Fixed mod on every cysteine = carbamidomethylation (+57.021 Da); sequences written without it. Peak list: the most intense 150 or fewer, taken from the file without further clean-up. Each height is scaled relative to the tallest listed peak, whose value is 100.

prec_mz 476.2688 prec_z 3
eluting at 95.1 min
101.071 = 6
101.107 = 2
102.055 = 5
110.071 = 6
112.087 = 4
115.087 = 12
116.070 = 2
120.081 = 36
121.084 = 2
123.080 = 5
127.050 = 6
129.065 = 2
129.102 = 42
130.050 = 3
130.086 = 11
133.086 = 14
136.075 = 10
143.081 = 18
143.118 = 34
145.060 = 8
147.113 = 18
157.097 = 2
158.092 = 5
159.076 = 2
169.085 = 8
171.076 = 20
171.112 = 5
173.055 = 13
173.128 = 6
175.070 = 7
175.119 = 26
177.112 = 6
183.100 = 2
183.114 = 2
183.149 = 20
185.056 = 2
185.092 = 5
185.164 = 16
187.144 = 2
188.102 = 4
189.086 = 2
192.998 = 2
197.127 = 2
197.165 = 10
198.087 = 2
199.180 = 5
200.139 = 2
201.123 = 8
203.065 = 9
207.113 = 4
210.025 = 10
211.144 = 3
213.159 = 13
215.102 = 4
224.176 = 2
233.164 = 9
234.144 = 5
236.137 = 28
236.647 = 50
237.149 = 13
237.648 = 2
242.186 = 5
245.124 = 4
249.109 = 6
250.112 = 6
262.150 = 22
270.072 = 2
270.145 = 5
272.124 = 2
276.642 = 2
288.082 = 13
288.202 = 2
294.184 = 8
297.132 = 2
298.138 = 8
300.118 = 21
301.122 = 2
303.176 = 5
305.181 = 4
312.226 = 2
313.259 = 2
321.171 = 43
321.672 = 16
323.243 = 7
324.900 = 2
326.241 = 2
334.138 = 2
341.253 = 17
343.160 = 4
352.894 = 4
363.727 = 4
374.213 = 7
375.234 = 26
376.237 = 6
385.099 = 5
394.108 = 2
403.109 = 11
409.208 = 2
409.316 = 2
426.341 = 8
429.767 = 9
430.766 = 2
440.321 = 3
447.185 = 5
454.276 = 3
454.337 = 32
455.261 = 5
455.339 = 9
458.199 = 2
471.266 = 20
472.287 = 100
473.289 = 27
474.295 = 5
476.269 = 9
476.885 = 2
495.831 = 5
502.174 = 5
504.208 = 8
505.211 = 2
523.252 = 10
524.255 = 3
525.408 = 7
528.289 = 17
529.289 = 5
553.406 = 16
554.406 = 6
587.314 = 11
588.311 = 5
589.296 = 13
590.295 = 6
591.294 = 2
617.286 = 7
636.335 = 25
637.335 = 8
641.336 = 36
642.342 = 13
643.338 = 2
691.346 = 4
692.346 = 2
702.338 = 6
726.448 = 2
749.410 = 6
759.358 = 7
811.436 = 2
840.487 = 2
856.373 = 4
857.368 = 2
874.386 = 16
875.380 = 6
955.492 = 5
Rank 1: KLVIVN(deam)GDDPLSR
Assignment confidence: high
Modifications: deamidation on N6 | Mass error: +1.3 ppm | Matched intensity: 39% | Bond coverage: 11 of 12 | Protein's organism: Homo sapiens | Observed mass: 1425.785 Da | Order not fixed by the main ion series: K1-L2
Interpreted peaks:
m/z 101.107: a1+
m/z 112.087: imm R-NH3
m/z 158.092: y1-NH3+
m/z 175.119: y1+
m/z 224.176: b2-H2O+
m/z 236.647: y4++
m/z 237.149: y4++ iso1
m/z 237.648: y4++ iso2
m/z 242.186: b2+
m/z 245.124: y2-NH3+
m/z 262.150: y2+
m/z 272.124: VN(deam)G internal
m/z 288.082: N(deam)GD internal
m/z 312.226: VIV internal
m/z 313.259: a3+
m/z 323.243: b3-H2O+
m/z 326.241: LVI internal
m/z 341.253: b3+
m/z 343.160: y6-NH3++
m/z 375.234: y3+
m/z 376.237: y3+ iso1
m/z 403.109: N(deam)GDD internal
m/z 426.341: a4+
m/z 454.276: y4-H2O+
m/z 454.337: b4+
m/z 455.261: y4-NH3+
m/z 455.339: b4+ iso1
m/z 472.287: y4+
m/z 473.289: y4+ iso1
m/z 474.295: y4+ iso2
m/z 476.269: parent+++
m/z 525.408: a5+
m/z 553.406: b5+
m/z 554.406: b5+ iso1
m/z 587.314: y5+
m/z 641.336: y12-NH3++
m/z 702.338: y6+
m/z 759.358: y7+
m/z 840.487: b8+
m/z 856.373: y8-H2O+
m/z 874.386: y8+

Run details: Taxonomy: Homo sapiens. Recorded for this sample: strain: primary erythroid progenitor (CFU-E) cells; material: whole cell lysate; clinical group: healthy donor; treatment: unstimulated, growth factor deprived; method: label-free LC-MS/MS, Q Exactive. Proteins were proteolysed with trypsin. For these spectra the fragmentation method was HCD.